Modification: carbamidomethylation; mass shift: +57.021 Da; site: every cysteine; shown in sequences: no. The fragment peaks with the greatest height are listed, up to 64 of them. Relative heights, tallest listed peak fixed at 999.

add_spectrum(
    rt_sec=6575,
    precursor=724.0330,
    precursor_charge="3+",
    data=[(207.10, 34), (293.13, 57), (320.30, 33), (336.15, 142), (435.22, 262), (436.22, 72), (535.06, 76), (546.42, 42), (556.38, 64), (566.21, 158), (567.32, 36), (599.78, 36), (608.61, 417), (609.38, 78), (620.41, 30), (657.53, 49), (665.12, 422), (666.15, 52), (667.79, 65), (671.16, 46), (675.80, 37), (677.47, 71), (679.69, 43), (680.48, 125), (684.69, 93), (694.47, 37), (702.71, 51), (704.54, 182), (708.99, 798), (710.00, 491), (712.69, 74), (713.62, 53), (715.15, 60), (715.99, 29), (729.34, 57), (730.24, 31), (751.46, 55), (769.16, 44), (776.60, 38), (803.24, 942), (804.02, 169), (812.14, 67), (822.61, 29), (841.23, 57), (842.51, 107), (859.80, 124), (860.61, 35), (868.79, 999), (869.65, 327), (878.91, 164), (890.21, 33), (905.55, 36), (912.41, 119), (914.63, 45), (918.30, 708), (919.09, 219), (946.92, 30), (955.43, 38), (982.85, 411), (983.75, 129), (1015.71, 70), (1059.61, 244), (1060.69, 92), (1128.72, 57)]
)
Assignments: 207.10 b1 | 336.15 b2 | 435.22 b3 | 436.22 b3 M+1 | 556.38 b8^2+ | 566.21 b4 | 567.32 b4 M+1 | 608.61 y10^2+ | 620.41 y5 | 665.12 y11^2+ | 729.34 b5 | 730.24 b5 M+1 | 803.24 y13^2+ | 842.51 b6 | 868.79 y14^2+ | 918.30 y15^2+ | 955.43 b7 | 982.85 y16^2+ | 1059.61 y9 | 1060.69 y9 M+1
Candidates: {"(carb)-YEVMYIIRPNIDEESKK": 0.85}
Mods: carbamylation on the N-terminus
Chemical formula: C96H152N24O31S
Cleavages seen: 9 of 16
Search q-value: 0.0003
Source protein: Small ribosomal subunit protein bS6 (rpsF, P21468)
Location: 4-20
Organism: Bacillus subtilis
Observed mass: 2169.077 Da
Residues the ladder does not order: P9-D12, E13-K17

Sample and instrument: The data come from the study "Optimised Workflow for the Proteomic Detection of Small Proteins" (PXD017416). Sample origin: Bacillus subtilis subsp. subtilis str. 168. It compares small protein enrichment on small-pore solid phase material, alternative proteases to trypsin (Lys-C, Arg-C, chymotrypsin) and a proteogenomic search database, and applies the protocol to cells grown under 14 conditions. Digest: trypsin. Spectra were acquired by CID fragmentation. Low-resolution MS/MS; allow 0.5 m/z on fragment masses.